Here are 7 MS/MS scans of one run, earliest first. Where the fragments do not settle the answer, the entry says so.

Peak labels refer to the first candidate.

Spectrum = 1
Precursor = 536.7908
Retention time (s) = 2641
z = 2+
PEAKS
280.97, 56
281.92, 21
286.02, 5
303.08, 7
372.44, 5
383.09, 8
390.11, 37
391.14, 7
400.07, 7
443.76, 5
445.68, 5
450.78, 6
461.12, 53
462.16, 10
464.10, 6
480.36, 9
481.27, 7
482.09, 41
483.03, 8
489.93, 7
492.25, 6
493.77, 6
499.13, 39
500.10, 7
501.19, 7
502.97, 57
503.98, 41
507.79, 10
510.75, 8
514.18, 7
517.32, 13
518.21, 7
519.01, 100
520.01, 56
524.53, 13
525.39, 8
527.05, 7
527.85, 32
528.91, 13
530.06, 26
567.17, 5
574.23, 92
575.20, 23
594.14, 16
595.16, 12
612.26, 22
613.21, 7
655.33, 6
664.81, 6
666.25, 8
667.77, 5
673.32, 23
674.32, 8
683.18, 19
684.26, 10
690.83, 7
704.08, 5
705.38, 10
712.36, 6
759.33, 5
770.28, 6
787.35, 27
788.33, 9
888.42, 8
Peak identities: y2 at 303.08, y3 at 390.11, y4 at 461.12, y5 at 574.23, y6 at 673.32, y7 at 787.35, y8 2+ at 450.78, b4 at 400.07, b5 at 499.13, b6 at 612.26, b7 at 683.18, b4-NH3 at 383.09, b5-NH3 at 482.09, b6-H2O at 594.14, b7-NH3 at 666.25, parent-H2O 2+ at 527.85, y3 iso1 at 391.14, y4 iso1 at 462.16, b5-NH3 iso1 at 483.03, b5 iso1 at 500.10, y5 iso1 at 575.20, b6 iso1 at 613.21, y6 iso1 at 674.32, b7 iso1 at 684.26, y7 iso1 at 788.33
Peptide matches: {"N(deam)GINVIASQR": "very high, 98%"}
Formula: C44H77N15O16

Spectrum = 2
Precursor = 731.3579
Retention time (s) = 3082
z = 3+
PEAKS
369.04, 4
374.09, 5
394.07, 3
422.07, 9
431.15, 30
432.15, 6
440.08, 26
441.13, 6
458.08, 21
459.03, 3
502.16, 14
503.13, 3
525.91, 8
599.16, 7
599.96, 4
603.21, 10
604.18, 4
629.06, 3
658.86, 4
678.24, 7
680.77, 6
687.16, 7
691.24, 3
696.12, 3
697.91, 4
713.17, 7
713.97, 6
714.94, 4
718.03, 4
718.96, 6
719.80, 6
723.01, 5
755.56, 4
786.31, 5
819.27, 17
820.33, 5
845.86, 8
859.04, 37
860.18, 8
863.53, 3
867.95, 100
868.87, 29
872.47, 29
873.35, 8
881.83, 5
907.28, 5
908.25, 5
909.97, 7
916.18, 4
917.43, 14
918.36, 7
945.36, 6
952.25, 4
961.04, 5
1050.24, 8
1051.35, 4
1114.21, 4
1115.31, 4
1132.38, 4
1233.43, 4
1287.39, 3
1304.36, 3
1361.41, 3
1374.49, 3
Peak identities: y3 at 374.09, y4 at 431.15, y5 at 502.16, y6 at 603.21, y8 at 819.27, y14 2+ at 691.24, y17 2+ at 867.95, y18 2+ at 917.43, y19 2+ at 961.04, b5 at 458.08, b17 2+ at 845.86, b19 2+ at 909.97, b20 2+ at 945.36, y17-H2O 2+ at 859.04, b5-H2O at 440.08, b14-H2O 2+ at 678.24, b16-H2O 2+ at 786.31, b18-H2O 2+ at 872.47, y4 iso1 at 432.15, b5-H2O iso1 at 441.13, b5 iso1 at 459.03, y5 iso1 at 503.13, y6 iso1 at 604.18, y8 iso1 at 820.33
Peptide matches: {"SLASVPQQN(deam)GFSGVSETAGAQR": "high, 90%"}
Formula: C91H146N28O35

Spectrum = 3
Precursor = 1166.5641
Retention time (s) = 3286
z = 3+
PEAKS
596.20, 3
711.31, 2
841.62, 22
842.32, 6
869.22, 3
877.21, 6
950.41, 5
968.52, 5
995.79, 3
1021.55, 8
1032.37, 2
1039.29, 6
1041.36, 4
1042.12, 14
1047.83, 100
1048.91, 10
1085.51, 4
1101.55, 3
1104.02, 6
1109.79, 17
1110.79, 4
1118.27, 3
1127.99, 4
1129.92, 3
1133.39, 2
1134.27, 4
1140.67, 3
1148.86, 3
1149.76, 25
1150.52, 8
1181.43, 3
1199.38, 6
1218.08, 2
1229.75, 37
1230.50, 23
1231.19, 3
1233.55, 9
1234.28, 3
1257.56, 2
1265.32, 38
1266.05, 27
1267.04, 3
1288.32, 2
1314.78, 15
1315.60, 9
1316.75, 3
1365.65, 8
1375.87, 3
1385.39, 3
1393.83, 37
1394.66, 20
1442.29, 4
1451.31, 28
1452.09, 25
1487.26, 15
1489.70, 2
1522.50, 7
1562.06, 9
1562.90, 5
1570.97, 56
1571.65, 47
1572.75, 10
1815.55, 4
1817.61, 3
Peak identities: y11 at 1230.50, y15 2+ at 841.62, y20 2+ at 1149.76, y21 2+ at 1229.75, y22 2+ at 1265.32, y23 2+ at 1314.78, y25 2+ at 1393.83, y26 2+ at 1451.31, y28 2+ at 1522.50, y29 2+ at 1570.97, y29 3+ at 1047.83, y31 3+ at 1109.79, b7 at 596.20, b8 at 711.31, b11 at 968.52, b13 at 1199.38, b18 at 1815.55, b22 2+ at 1134.27, b24 2+ at 1233.55, b11-H2O at 950.41, b13-H2O at 1181.43, b30 2+ or y29-H2O 2+ at 1562.06
Peptide matches: {"VAGEPAADGTVAC(cam)PC(cam)C(cam)QAPTRPQALSTNLQLSR isolated at M+1": "very low, 35%", "VAGEPAADGTVAC(cam)PC(cam)C(cam)QAPTRPQALSTN(deam)LQLSR": "very low, 30%", "VAGEPAADGTVAC(cam)PC(cam)C(cam)QAPTRPQALSTNLQ(deam)LSR": "very low, 15%", "other": "very low, 20%"}

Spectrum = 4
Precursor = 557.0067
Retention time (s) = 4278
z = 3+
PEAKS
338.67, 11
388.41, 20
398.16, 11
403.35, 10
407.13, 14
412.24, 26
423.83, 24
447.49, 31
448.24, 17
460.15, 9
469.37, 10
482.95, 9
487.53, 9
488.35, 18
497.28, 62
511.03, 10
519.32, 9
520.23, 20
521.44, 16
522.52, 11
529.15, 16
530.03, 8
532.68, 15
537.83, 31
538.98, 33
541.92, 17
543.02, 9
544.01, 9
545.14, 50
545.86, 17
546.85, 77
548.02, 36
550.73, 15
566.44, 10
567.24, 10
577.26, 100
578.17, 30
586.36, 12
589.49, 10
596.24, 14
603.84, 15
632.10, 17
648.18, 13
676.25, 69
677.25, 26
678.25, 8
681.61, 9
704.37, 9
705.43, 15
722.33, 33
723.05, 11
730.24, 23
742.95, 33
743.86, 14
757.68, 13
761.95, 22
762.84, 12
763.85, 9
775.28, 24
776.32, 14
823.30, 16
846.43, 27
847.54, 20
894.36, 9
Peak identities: y3 at 407.13, y4 at 520.23, y5 at 577.26, y6 at 676.25, y8 at 846.43, y8 2+ at 423.83, y14 2+ at 742.95, b8 at 823.30, b8 2+ at 412.24, b9 at 894.36, b9 2+ at 447.49, b10 2+ at 497.28, b11 2+ at 546.85, b14 2+ at 705.43, b15 2+ at 761.95, b11-H2O 2+ at 537.83, y11 2+ or b12-H2O 2+ at 566.44, y5 iso1 at 578.17, y6 iso1 at 677.25
Peptide matches: {"ALKQPDGIAVVGIFLK": "very high, 99%"}
Formula: C79H133N19O20

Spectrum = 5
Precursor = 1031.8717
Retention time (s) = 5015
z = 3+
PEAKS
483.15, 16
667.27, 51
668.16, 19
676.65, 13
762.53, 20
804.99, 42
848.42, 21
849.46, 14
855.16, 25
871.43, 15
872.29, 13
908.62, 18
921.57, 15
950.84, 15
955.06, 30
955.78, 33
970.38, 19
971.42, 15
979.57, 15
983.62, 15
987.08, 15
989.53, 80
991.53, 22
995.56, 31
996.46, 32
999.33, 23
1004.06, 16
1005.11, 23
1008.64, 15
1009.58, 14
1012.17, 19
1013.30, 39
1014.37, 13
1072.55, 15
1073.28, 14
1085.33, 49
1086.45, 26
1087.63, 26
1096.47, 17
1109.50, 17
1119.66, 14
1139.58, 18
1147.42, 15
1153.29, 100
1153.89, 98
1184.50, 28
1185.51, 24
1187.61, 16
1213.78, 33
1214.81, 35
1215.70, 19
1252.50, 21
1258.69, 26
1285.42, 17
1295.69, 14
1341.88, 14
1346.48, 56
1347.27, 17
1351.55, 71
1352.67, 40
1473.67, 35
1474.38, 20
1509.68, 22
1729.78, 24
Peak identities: y7 at 855.16, y8 at 970.38, y9 at 1085.33, y10 at 1184.50, y11 at 1285.42, y16 2+ at 871.43, y26 3+ at 955.78, b10 at 1139.58, b11 at 1252.50, b12 at 1351.55, b14 2+ at 762.53, b18 2+ at 955.06, b21 2+ at 1119.66, b27 2+ at 1473.67, b19-H2O 2+ at 995.56, y8 iso1 at 971.42, y9 iso1 at 1086.45, y10 iso1 at 1185.51, b12 iso1 at 1352.67
Peptide matches: {"NIILEEGKEILVGDVGQTVDDPYTTFVK isolated at M+1": "high, 90%"}
Formula: C139H222N32O47

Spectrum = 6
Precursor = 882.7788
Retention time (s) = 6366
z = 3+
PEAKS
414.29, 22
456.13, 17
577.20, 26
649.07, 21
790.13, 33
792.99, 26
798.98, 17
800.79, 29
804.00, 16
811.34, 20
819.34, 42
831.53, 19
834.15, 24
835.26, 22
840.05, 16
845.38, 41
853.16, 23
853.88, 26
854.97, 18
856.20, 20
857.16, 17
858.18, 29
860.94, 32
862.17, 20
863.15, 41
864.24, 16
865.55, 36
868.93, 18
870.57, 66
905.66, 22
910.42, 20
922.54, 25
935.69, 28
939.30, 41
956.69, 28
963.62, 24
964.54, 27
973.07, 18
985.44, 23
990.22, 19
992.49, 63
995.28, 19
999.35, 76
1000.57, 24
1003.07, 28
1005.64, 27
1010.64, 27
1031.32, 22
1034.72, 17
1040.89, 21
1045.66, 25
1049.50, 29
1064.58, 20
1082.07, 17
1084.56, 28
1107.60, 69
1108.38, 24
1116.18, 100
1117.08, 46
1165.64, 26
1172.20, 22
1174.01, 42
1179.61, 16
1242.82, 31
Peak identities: none
Peptide matches: not identified

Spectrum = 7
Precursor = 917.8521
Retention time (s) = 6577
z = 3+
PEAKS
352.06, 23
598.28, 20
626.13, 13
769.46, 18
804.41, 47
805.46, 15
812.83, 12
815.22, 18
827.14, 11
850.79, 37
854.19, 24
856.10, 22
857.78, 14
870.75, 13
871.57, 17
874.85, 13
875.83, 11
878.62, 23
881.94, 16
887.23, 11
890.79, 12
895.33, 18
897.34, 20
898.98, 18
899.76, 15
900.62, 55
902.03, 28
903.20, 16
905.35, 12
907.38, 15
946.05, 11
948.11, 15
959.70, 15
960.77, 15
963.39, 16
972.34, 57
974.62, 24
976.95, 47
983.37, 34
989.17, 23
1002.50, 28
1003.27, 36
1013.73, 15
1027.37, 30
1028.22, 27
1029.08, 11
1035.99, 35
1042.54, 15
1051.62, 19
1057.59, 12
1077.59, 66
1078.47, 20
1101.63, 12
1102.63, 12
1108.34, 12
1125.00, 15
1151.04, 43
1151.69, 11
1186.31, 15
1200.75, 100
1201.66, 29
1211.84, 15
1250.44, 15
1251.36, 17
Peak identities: y3 at 352.06, y5 at 598.28, y15 2+ at 769.46, y19 2+ at 974.62, b8 at 804.41, b18 2+ at 857.78, b22 2+ at 1077.59, b23 2+ at 1151.04, b24 2+ at 1200.75, b25 2+ at 1250.44, b8 iso1 at 805.46
Peptide matches: {"LPPNVVAIPDVVQAATGADILVFVVPH": "low, 60%", "other": "low, 40%"}

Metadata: Enzyme: trypsin. Precursors were fragmented using CID. Fragment m/z values are accurate only to about 0.5.